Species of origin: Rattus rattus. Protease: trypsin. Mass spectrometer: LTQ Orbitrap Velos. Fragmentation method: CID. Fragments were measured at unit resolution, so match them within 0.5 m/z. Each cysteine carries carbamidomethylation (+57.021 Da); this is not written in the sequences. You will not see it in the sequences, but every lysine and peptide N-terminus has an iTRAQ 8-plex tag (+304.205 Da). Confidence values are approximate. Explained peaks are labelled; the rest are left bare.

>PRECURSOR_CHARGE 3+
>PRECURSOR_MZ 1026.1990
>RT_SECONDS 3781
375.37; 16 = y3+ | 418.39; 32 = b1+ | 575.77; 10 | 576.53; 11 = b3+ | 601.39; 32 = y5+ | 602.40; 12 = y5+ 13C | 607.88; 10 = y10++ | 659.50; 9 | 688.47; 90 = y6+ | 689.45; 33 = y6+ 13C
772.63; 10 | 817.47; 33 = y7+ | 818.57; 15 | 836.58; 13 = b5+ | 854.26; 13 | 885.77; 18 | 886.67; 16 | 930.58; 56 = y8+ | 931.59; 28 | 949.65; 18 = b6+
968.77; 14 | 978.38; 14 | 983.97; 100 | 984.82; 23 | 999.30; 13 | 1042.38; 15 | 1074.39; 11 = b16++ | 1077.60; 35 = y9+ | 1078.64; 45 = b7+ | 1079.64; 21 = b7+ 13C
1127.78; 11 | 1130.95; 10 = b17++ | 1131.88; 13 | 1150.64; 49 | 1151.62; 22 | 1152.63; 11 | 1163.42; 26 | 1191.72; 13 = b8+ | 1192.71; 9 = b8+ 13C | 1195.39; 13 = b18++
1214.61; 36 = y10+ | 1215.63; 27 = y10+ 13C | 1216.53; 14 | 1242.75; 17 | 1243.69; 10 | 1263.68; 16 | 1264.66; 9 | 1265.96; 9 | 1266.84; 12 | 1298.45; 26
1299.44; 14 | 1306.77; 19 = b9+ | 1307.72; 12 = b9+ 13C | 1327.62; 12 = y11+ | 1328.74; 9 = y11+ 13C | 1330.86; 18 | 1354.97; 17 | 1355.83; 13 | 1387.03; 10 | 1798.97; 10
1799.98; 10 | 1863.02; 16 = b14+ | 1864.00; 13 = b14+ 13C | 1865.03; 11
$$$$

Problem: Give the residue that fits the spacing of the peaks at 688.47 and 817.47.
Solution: The distance between the peaks is 129.00, which fits the residue mass of glutamate (E), 129.04.

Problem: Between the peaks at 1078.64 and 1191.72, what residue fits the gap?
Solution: The gap comes to 113.08. The residue that fits is leucine or isoleucine (L/I), residue mass 113.08.

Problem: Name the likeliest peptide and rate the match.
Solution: ITGM[+15.9949]LLEIDNSELLHM[+15.9949]LESPESLR
Estimated confidence: high

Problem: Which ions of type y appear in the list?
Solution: y3, y5, y6, y7, y8, y9, y10 and y11.

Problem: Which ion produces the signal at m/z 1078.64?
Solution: m/z 1078.64 is labelled b7+, which refers to the first 7 residues (ITGMLLE), charge 1+.

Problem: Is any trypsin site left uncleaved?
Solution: No missed sites.

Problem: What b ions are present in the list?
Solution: b1, b3, b5, b6, b7, b8, b9, b14, b16, b17 and b18.